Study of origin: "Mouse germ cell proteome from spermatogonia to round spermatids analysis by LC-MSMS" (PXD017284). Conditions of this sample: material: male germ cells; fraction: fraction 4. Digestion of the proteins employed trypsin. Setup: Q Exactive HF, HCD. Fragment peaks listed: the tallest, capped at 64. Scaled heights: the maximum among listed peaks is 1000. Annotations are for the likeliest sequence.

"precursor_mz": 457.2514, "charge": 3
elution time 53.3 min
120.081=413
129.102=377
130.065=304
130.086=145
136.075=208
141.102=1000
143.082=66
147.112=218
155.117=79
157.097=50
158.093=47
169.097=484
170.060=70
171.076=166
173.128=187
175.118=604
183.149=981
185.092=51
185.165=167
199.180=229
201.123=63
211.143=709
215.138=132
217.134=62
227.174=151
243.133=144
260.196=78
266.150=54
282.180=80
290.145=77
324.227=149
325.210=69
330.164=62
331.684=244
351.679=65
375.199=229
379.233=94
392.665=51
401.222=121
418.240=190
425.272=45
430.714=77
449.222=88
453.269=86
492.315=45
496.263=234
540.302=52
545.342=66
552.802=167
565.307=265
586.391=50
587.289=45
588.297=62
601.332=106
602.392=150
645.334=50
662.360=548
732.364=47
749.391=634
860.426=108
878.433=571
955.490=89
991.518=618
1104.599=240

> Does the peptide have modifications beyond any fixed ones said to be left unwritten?
No reportable modification.

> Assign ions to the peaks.
y_1+ 175.118; y_2+ 290.145; y_3+ 418.240; y_4+ 565.307; y_5+ 662.360; y_5++ 331.684; y_6+ 749.391; y_6++ 375.199; y_7+ 878.433; y_8+ 991.518; y_8++ 496.263; y_9+ 1104.599; y_9++ 552.802; y_10++ 601.332; y_10+++ 401.222; b_2+ 169.097; b_3+ 266.150; b_4+ 379.233; b_5+ 492.315; y_1-NH3+ 158.093; y_5-NH3+ 645.334; y_6-NH3+ 732.364; y_7-H2O+ 860.426; y_7-H2O++ 430.714; a_2+ 141.102; int SP-CO 157.097; int PL-CO 183.149; int SP 185.092; int LL-CO 199.180; int PL 211.143; int LE-CO 215.138; int LL 227.174; int LE 243.133; int APL 282.180; int PLL 324.227; int LES 330.164; int PLLE 453.269; int PLLES 540.302; immonium F 120.081

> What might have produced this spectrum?
PAPLLESPFKDR (confidence 99%)